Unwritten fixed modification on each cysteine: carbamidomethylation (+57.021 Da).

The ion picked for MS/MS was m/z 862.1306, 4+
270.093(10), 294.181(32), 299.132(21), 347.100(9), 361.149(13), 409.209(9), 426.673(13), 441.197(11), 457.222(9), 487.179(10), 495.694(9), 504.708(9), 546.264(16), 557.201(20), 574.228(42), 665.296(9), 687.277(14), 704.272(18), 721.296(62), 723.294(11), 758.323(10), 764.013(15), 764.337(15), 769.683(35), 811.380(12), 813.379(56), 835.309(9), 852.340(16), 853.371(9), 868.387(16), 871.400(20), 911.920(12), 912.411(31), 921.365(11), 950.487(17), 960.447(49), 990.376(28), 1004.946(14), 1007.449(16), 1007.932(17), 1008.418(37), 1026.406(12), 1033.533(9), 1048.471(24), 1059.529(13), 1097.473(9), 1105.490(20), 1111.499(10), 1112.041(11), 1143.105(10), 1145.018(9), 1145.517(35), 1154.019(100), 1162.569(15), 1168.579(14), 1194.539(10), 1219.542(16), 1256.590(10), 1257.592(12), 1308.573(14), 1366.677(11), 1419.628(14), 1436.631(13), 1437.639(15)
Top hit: CGENLFMSSIPNSWSDAIQNWHD[-18.0106]EVHDFK
Confidence in the match: 65%
Not ruled out: CGENLFMSSIPNSWSDAIQNWHDE[-18.0106]VHDFK, 25%
Observed mass: 3444.493 Da
Marked peaks for the first candidate: 294.181 [y2] | 409.209 [y3] | 546.264 [y4] | 871.400 [y7] | 1194.539 [y9] | 1308.573 [y10] | 1436.631 [y11] | 868.387 [y14(2+)] | 911.920 [y15(2+)] | 1004.946 [y16(2+)] | 1048.471 [y17(2+)] | 1105.490 [y18(2+)] | 1154.019 [y19(2+)] | 769.683 [y19(3+)] | 347.100 [b3] | 574.228 [b5] | 721.296 [b6] | 852.340 [b7] | 1026.406 [b9] | 1437.639 [b13] | 853.371 [y7-H2O] | 1145.018 [y19-H2O(2+)] | 1145.517 [y19-NH3(2+)] | 557.201 [b5-NH3] | 704.272 [b6-NH3] | 835.309 [b7-NH3] | 921.365 [b8-H2O] | 1419.628 [b13-H2O] | 361.149 [internal SWS] | 687.277 [internal PNSWSD]

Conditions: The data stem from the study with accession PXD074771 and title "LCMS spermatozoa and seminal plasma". Species sampled: Equus caballus. Experimental condition: material: seminal plasma. The digestion used trypsin. Instrument and fragmentation method: Q Exactive HF, HCD.